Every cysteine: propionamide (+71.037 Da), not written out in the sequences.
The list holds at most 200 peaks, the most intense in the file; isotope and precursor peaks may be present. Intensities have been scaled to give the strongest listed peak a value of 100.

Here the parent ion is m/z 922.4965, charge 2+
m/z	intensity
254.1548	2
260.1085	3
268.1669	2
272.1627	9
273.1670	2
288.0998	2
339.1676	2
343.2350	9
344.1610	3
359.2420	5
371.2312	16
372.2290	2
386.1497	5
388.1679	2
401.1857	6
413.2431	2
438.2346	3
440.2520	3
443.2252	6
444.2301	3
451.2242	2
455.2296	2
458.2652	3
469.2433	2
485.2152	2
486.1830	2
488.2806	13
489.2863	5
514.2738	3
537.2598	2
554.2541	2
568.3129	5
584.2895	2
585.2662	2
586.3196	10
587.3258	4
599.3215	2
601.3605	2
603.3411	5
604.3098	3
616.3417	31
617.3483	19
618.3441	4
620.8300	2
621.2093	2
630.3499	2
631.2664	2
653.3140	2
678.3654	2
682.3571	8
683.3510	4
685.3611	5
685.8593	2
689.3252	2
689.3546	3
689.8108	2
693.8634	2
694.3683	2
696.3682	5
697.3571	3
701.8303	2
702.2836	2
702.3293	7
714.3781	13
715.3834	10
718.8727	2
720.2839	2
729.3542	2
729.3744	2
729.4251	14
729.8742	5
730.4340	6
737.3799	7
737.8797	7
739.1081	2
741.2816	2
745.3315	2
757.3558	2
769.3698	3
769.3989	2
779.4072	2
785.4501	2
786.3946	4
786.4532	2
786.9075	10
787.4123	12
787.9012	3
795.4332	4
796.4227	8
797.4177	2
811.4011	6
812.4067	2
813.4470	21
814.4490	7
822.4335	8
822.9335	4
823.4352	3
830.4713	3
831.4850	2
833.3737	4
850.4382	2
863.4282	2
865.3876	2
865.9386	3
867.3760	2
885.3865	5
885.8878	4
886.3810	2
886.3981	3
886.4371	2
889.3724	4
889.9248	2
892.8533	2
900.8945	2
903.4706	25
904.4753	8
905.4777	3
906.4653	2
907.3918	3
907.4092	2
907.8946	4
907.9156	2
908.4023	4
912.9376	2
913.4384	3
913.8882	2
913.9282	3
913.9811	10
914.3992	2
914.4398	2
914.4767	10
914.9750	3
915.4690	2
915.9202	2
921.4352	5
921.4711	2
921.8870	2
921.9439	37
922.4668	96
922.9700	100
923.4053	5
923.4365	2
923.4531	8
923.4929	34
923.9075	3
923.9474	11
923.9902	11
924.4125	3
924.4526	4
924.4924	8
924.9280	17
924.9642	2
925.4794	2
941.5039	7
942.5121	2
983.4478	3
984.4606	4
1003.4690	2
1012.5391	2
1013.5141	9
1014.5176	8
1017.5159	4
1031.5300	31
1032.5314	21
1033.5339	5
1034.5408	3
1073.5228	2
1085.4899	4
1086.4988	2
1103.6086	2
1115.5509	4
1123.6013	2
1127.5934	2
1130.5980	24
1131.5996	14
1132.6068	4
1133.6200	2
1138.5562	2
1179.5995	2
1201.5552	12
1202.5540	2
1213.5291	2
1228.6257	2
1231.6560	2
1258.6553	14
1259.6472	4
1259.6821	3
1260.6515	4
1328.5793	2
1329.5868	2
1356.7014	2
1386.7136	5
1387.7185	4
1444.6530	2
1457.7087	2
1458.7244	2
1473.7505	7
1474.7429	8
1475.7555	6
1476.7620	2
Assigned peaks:
- 359.2420: y(3)+ +ALR
- 488.2806: y(4)+ +E
- 616.3417: y(5)+ +Q
- 729.4251: y(6)+ +I
- 903.4706: y(7)+ +C
- 1031.5300: y(8)+ +Q
- 1130.5980: y(9)+ +V
- 1258.6553: y(10)+ +Q
- 1386.7136: y(11)+ +Q
- 693.8634: y(11)++
- 1473.7505: y(12)+ +S
- 737.3799: y(12)++
- 786.9075: y(13)++ +V
- 822.4335: y(14)++ +A
- 865.9386: y(15)++ +S
- 272.1627: b(3)+ +LSA
- 371.2312: b(4)+ +V
- 458.2652: b(5)+ +S
- 586.3196: b(6)+ +Q
- 714.3781: b(7)+ +Q
- 813.4470: b(8)+ +V
- 941.5039: b(9)+ +Q
- 1115.5509: b(10)+ +C
- 1228.6257: b(11)+ +I
- 1356.7014: b(12)+ +Q
- 599.3215: y(5)-NH3+
- 886.4371: y(7)-NH3+
- 1013.5141: y(8)-H2O+
- 620.8300: y(10)-H2O++
- 440.2520: b(5)-H2O+
- 568.3129: b(6)-H2O+
- 696.3682: b(7)-H2O+
- 697.3571: b(7)-NH3+
- 795.4332: b(8)-H2O+
- 796.4227: b(8)-NH3+
- 343.2350: a(4)+
- 785.4501: a(8)+
- 913.9811: precursor-NH3++
- 443.2252: int(VSQQ)
- 273.1670: b(3)+ iso1
- 444.2301: int(VSQQ) iso1
- 489.2863: y(4)+ iso1
- 587.3258: b(6)+ iso1
- 617.3483: y(5)+ iso1
- 694.3683: y(11)++ iso1
- 715.3834: b(7)+ iso1
- 730.4340: y(6)+ iso1
- 737.8797: y(12)++ iso1
- 787.4123: y(13)++ iso1
- 814.4490: b(8)+ iso1
- 822.9335: y(14)++ iso1
- 823.4352: y(14)++ iso2
- 904.4753: y(7)+ iso1
- 905.4777: y(7)+ iso2
- 914.4767: precursor-NH3++ iso1
- 914.9750: precursor-NH3++ iso2
- 915.4690: precursor-NH3++ iso3
- 942.5121: b(9)+ iso1
- 1014.5176: y(8)-H2O+ iso1
- 1032.5314: y(8)+ iso1
- 1033.5339: y(8)+ iso2
- 1034.5408: y(8)+ iso3
- 1131.5996: y(9)+ iso1
- 1132.6068: y(9)+ iso2
- 1133.6200: y(9)+ iso3
- 1387.7185: y(11)+ iso1
- 1474.7429: y(12)+ iso1
- 1475.7555: y(12)+ iso2
- 1476.7620: y(12)+ iso3
What it could be:
1. LSAVSQQVQCIQEALR [99%]
Modified residues: only the fixed ones | Elemental formula: C77H134N24O26S | Monoisotopic mass: 1842.9622 Da | Precursor mass error: +8.8 ppm | Intensity explained: 46% | Species: Homo sapiens | Peptide ends: one end was not made by the enzyme | Order not shown by the fragments: A14-R16

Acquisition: Derived from Homo sapiens. The sample: material: cerebral cortex; clinical group: chronic traumatic encephalopathy; extract: sarkosyl-insoluble fraction. Protease for the digest: trypsin. Acquired on timsTOF Pro.